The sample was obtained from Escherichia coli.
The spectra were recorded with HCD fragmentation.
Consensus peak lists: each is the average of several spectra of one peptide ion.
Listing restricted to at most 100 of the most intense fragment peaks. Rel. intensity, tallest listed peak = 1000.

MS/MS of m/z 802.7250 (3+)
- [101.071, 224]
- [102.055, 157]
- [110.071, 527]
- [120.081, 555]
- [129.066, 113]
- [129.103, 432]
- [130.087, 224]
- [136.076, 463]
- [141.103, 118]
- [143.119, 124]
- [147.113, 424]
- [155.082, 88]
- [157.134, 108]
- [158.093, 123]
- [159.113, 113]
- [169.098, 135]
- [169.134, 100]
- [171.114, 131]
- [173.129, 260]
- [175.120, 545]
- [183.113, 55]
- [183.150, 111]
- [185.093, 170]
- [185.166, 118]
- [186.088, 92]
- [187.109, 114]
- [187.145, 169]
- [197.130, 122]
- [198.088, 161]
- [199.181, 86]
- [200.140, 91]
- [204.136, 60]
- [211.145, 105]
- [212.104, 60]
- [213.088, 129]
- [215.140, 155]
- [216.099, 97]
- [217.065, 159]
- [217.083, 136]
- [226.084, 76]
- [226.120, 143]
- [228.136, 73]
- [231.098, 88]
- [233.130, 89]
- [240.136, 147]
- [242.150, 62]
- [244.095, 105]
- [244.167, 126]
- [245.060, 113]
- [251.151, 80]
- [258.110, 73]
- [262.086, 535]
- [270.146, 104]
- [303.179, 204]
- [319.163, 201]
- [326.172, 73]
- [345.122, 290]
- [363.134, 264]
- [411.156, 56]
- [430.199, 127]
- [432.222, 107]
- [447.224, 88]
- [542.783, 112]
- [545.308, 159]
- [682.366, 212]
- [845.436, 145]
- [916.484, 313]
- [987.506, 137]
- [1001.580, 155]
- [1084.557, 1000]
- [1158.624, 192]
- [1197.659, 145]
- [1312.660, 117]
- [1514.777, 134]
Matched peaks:
mz,ion
175.120,y1 +R
303.179,y2 +Q
432.222,y3 +E
545.308,y4 +I
682.366,y5 +H
845.436,y6 +Y
987.506,y8 +AA
1084.557,y9 +P
542.783,y9^2+
1312.660,y11 +DL
1514.777,y13 +TT
262.086,b2 +M[+15.9949]N
363.134,b3 +T
158.093,y1-17
198.088,b2-64
245.060,b2-17
345.122,b3-18
141.103,internal PA-28
169.098,internal PA
183.150,internal LP-28
187.145,internal TI-28
197.130,internal TI-18
211.145,internal LP
213.088,internal ET-18
215.140,internal TI
216.099,internal NT
217.083,internal TD
231.098,internal ET
240.136,internal PAA
251.151,internal HI
258.110,internal EQ
326.172,internal DLP
101.071,Q immonium
102.055,E immonium
110.071,H immonium
136.076,Y immonium
Putative IDs:
1. M[+15.9949]NTISSLETTDLPAAYHIEQR, probability 0.99
Backbone bonds with an ion: 12 of 20; Protein match: [Ribosomal protein bS18]-alanine N-acetyltransferase (rimI, P0A944); Protein's organism: Escherichia coli; Order not shown by the fragments: M1-N2, I4-E8, D11-L12